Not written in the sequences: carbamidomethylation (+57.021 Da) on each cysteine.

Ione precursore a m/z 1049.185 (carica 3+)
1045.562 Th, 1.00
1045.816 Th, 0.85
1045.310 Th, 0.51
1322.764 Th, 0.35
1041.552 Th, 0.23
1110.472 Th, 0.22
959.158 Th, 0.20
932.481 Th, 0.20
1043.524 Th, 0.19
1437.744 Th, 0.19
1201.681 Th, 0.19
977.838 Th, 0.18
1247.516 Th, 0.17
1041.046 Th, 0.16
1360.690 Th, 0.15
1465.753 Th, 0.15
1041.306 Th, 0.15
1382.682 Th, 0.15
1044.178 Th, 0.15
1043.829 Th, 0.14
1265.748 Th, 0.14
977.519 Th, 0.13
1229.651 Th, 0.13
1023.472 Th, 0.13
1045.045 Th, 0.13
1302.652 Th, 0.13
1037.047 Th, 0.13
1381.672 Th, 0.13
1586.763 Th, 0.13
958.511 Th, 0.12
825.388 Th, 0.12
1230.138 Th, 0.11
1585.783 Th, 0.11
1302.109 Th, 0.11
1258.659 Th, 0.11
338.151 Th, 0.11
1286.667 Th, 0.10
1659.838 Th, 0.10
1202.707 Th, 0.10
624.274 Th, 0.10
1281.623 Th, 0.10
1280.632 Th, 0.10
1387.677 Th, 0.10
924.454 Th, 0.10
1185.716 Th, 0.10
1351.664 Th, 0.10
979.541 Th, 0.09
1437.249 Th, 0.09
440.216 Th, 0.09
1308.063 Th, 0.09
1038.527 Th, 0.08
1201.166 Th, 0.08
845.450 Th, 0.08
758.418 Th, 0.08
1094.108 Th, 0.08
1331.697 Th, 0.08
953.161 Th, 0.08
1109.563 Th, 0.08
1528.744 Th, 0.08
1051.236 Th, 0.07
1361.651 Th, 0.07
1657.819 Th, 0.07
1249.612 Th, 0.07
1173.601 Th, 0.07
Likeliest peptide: EAATAVEQEKEILLEMIHSIQNSQDM[Dioxidation]R, probability 40% or none of these, probability 60%
Observed mass: 3144.533 Da
Labelled peaks: 338.151 is y2, 624.274 is y10^2, 1023.472 is y8, 1109.563 is b20-H2O^2, 1110.472 is y9, 1173.601 is b21-H2O^2, 1281.623 is b12-H2O, 1302.109 is y21^2, 1351.664 is y22^2

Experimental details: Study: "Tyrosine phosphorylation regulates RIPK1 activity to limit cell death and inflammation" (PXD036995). The sample analysed here came from Homo sapiens. Sample conditions: strain: HEK293T; material: cells; genotype: overexpression of Flag-tagged human RIPK1; treatment: anti-Flag pull-down of Flag-RIPK1; extract: anti-Flag immunoprecipitate, in-gel tryptic digest. Enzyme used for proteolysis: trypsin. Instrument and fragmentation method: Orbitrap Fusion, HCD.